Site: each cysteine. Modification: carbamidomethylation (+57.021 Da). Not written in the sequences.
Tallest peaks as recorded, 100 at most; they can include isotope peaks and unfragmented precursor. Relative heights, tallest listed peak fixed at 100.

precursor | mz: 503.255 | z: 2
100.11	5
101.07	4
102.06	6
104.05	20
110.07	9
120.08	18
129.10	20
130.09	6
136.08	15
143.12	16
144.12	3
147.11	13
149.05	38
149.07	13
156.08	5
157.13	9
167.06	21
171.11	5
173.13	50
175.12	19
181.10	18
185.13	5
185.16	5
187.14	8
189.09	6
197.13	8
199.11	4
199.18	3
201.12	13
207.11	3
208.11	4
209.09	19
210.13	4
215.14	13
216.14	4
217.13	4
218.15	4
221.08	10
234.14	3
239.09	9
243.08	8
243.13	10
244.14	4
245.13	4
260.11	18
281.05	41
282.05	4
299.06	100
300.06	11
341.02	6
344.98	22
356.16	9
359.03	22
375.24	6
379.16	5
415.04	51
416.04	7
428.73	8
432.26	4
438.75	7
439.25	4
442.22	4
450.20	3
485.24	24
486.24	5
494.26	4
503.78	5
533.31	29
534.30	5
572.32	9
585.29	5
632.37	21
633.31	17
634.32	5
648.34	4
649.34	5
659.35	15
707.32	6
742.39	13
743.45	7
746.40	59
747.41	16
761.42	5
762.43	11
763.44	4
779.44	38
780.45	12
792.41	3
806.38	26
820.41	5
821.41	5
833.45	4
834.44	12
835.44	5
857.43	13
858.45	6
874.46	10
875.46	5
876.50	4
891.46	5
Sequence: MQLEESLR (very strong)
Modifications: none
Chemical formula: C41H72N12O15S
Monoisotopic mass: 1004.4961 Da
Explained intensity: 17%
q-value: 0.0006
Taxon: Vibrio cholerae
Observed mass: 1004.495 Da
Order taken from the database: L3-E5, S6-L7
Annotation: 101.07 Q immonium, 102.06 E immonium, 104.05 M immonium, 175.12 y1, 243.08 b2-NH3, 260.11 b2, 356.16 b3-NH3, 375.24 y3, 428.73 y7-H2O++, 746.40 y6, 747.41 y6 M+1, 857.43 y7-NH3, 858.45 y7-NH3 M+1, 874.46 y7, 875.46 y7 M+1

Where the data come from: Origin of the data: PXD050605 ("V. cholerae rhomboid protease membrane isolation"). Biological source: Vibrio cholerae O1 biovar El Tor str. N16961. The digesting enzyme was trypsin. The peptides were measured on Orbitrap Fusion Lumos.